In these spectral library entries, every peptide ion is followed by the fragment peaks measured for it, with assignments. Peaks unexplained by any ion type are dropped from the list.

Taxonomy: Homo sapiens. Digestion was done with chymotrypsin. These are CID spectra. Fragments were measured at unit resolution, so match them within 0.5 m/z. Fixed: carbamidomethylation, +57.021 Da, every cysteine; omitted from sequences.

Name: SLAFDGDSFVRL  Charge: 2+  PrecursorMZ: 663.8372
201.19 | 14 b2
272.20 | 36 b3
288.27 | 53 y2
387.27 | 24 y3
391.24 | 13 a4
419.30 | 17 b4
506.30 | 6 a5
534.31 | 52 y4 or b5
563.89 | 52 y10^2+
573.30 | 10 b6-H2O
591.28 | 4 b6
598.41 | 87 b11^2+
621.39 | 36 y5
622.42 | 5 y5 isotope
654.82 | 36 p-H2O^2+
706.36 | 16 b7
707.49 | 5 b7 isotope
736.40 | 17 y6
737.36 | 3 y6 isotope
793.39 | 86 y7
794.40 | 22 y7 isotope
890.48 | 5 y8-H2O
908.47 | 100 y8
909.46 | 30 y8 isotope
922.39 | 6 b9-H2O
940.42 | 11 b9
1021.44 | 16 b10-H2O
1037.48 | 5 y9-H2O
1039.50 | 38 b10
1040.56 | 13 b10 isotope
1055.52 | 76 y9
1056.51 | 25 y9 isotope
1126.56 | 70 y10
1127.58 | 21 y10 isotope
Confidence: 99%

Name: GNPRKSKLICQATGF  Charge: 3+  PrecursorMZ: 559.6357
166.12 | 11 y1
223.13 | 21 y2
324.17 | 8 y3
498.14 | 12 b9^2+
504.67 | 9 b14^3+
505.33 | 2 y5-H2O
523.42 | 3 y5
578.03 | 5 b10^2+
641.96 | 8 b11^2+
677.56 | 48 b12^2+
683.40 | 4 y6
684.31 | 2 y6 isotope
719.15 | 17 b13-H2O^2+
728.10 | 100 b13^2+
753.58 | 8 y13^2+
756.62 | 95 b14^2+
Confidence: 99%